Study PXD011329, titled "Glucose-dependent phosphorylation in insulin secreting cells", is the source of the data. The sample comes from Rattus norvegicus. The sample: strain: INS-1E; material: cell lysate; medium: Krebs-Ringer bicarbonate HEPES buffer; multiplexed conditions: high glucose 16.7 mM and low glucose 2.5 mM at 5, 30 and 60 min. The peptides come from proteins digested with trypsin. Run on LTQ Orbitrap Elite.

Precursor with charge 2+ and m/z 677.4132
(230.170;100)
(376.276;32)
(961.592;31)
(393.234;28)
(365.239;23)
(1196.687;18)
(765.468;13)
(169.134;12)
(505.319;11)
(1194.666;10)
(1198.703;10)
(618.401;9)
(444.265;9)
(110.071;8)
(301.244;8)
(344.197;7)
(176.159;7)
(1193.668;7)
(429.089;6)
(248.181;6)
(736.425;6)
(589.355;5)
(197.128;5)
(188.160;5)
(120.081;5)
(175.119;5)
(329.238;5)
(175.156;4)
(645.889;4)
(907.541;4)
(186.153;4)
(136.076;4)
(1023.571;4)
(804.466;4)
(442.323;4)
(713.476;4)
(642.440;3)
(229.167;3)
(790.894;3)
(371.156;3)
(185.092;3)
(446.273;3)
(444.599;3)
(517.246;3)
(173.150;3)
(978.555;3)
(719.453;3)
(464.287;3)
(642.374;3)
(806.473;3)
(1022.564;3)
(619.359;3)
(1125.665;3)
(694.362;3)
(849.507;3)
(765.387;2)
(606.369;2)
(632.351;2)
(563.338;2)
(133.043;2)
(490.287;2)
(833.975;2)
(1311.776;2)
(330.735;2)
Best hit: (tmt)-YPVFLEK(tmt) - confident, 99%
Modified residues: a TMT 6/10/11-plex tag on the N-terminus and a TMT 6/10/11-plex tag on K7
Calculated monoisotopic mass: 1352.8110 Da
Matched intensity: 56%
Cleavages seen: 6 of 6
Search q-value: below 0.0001
Source protein: 26S proteasome non-ATPase regulatory subunit 5 (Psmd5, G3V8G2)
Position in protein: 293-299
Neutral mass: 1352.812 Da
Interpreted peaks: y1 = 376.276, y2 = 505.319, y3 = 618.401, y4 = 765.468, y6 = 961.592, b1 = 393.234, b2 = 490.287, b3 = 589.355, b4 = 736.425, b5 = 849.507, b6 = 978.555, a1 = 365.239, internal-PVF = 344.197, imm. F = 120.081, imm. Y = 136.076, intact tag = 230.170